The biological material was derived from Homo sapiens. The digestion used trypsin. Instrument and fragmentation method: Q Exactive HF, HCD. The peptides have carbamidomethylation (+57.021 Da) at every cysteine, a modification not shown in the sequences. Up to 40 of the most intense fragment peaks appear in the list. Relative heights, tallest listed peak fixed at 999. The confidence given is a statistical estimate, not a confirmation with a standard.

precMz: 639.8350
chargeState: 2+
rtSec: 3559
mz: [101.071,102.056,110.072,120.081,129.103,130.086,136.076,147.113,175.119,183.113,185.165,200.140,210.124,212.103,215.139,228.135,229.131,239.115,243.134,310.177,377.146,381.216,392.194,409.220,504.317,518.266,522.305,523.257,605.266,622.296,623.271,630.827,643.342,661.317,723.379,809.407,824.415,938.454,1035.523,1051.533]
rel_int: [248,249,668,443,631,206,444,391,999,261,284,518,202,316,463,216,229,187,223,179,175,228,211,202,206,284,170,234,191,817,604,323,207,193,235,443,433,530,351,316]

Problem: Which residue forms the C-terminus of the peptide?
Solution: Lysine (K).

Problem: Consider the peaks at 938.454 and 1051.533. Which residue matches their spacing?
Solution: Spacing 113.079 -> leucine or isoleucine (L/I), residue mass 113.084.

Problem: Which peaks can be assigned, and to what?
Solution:
147.113  y1
310.177  y2
381.216  y3
809.407  y7
938.454  y8
1051.533  y9
228.135  b2
129.103  y1-H2O
130.086  y1-NH3
210.124  b2-H2O
101.071  a1
200.140  a2
630.827  prec-H2O 2+
102.056  E immonium
136.076  Y immonium

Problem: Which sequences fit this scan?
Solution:
1) QVLEGEEIAYK | confident

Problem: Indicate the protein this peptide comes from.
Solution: Lamin-B2 (LMNB2, Q03252), residues 506 to 516.